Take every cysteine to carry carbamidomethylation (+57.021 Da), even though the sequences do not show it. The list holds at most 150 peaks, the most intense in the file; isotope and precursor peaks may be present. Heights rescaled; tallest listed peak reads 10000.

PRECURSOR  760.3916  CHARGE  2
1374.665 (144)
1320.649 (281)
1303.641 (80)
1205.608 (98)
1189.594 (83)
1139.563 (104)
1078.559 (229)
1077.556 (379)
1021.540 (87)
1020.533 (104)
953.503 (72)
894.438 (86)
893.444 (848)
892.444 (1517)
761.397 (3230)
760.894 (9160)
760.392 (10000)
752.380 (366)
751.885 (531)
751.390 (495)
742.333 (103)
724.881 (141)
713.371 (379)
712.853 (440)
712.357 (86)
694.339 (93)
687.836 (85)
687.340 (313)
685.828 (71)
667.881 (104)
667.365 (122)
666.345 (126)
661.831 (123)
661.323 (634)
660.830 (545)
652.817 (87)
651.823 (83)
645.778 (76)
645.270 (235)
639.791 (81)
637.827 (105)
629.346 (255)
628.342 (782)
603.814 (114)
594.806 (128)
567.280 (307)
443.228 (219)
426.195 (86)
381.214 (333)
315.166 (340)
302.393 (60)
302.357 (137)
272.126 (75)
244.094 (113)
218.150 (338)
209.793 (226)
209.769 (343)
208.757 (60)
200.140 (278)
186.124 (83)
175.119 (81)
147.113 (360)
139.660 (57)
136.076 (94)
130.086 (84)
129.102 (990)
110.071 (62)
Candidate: AKDQGKPEVGEYAK
Probability correct: 99%
Mods: none
Theoretical neutral mass: 1518.7678 Da
Mass error: +0.5 ppm
Matched intensity: 89%
Protein: Citron Rho-interacting kinase (CIT, O14578)
Protein positions: 613-626
Neutral mass: 1518.769 Da
Order taken from the database: P7-E8, G10-E11
Annotation:
| m/z | ion |
|---|---|
| 129.10 | y1-H2O+ |
| 130.09 | y1-NH3+ |
| 136.08 | imm Y |
| 147.11 | y1+ |
| 186.12 | int(GK) |
| 200.14 | b2+ |
| 218.15 | y2+ |
| 244.09 | int(DQ) |
| 315.17 | b3+ |
| 381.21 | y3+ |
| 426.20 | b4-NH3+ |
| 443.23 | b4+ |
| 567.28 | y5+ |
| 594.81 | y11-NH3++ |
| 628.34 | b6+ |
| 629.35 | b6+ 13C |
| 651.82 | b12++ |
| 660.83 | y12++ |
| 666.35 | y6+ |
| 687.34 | b13++ |
| 687.84 | b13++ 13C |
| 724.88 | y13++ |
| 751.39 | prec-H2O++ |
| 751.89 | prec-NH3++ |
| 752.38 | prec-NH3++ 13C |
| 760.39 | prec++ |
| 760.89 | prec++ 13C |
| 761.40 | prec++ 13C2 |
| 892.44 | y8+ |
| 893.44 | y8+ 13C |
| 953.50 | b9+ |
| 1020.53 | y9+ |
| 1021.54 | y9+ 13C |
| 1077.56 | y10+ |
| 1078.56 | y10+ 13C |
| 1139.56 | b11+ |
| 1205.61 | y11+ |
| 1320.65 | y12+ |

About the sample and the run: The biological material was derived from Homo sapiens. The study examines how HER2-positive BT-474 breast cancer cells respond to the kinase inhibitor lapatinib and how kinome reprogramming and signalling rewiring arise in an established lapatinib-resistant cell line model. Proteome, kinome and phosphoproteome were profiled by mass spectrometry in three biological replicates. Experimental condition: material: cultured breast cancer cells. Proteolytic enzyme: trypsin. Ions fragmented via HCD.